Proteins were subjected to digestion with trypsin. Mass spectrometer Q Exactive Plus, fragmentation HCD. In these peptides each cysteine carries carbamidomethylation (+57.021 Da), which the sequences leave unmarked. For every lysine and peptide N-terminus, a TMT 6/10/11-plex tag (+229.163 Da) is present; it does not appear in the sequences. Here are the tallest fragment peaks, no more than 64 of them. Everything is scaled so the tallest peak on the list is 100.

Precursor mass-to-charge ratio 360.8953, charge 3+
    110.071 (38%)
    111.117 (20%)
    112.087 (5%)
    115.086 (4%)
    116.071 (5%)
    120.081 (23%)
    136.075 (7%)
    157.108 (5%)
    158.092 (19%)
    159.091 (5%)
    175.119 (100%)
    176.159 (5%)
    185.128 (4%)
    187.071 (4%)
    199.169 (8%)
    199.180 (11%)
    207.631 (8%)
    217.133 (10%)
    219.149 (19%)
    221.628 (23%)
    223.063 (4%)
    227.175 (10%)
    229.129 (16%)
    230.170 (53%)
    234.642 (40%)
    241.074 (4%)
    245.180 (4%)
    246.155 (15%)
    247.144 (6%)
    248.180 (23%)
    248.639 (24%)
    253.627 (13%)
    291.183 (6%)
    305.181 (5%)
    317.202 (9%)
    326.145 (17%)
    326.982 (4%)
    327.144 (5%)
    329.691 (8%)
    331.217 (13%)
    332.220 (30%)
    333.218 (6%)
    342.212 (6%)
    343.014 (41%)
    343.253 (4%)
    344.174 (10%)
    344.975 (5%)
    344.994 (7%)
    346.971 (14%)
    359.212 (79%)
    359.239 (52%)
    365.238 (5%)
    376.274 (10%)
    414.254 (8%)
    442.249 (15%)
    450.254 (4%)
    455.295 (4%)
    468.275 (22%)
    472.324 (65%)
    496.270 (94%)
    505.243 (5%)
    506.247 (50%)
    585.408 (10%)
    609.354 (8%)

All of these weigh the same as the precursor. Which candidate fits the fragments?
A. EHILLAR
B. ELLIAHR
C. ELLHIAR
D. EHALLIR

Answer: A
Series b and y, matched ions: 10 for A, 2 for B, 4 for C and 5 for D.

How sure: near certain
Annotation: 175.119 (y(1) +R); 246.155 (y(2) +A); 359.239 (y(3) +L); 472.324 (y(4) +L); 585.408 (y(5) +I); 359.212 (b(1) +E); 496.270 (b(2) +H); 248.639 (b(2)^2); 609.354 (b(3) +I); 305.181 (b(3)^2); 157.108 (y(1)-18); 158.092 (y(1)-17); 229.129 (y(2)-17); 342.212 (y(3)-17); 455.295 (y(4)-17); 331.217 (a(1)); 468.275 (a(2)); 185.128 (int LA); 199.180 (int IL-28); 227.175 (int IL); 110.071 (immonium H); 112.087 (immonium R-17); 230.170 (intact tag)